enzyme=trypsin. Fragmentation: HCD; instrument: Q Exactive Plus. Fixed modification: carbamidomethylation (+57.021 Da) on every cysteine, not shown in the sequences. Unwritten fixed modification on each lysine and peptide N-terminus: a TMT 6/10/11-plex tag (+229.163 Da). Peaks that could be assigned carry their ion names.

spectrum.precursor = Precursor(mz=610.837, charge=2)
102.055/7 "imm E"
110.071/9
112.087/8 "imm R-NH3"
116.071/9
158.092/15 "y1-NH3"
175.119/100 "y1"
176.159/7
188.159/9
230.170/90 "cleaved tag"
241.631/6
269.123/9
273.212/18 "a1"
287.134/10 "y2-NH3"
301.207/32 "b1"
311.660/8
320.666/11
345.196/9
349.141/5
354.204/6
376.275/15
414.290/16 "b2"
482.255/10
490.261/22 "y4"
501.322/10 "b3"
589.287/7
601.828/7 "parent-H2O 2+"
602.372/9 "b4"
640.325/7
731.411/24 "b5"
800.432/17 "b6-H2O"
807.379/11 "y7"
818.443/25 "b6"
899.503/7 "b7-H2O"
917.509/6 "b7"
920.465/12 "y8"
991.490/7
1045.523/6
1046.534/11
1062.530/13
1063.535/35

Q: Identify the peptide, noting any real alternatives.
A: ALSTESVER - 99%

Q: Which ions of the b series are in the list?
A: b1, b2, b3, b4, b5, b6 and b7.

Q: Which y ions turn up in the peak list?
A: y1, y4, y7 and y8.

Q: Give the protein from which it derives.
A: [Pyruvate dehydrogenase (acetyl-transferring)] kinase isozyme 1, mitochondrial (Pdk1, Q8BFP9), residues 389 to 397.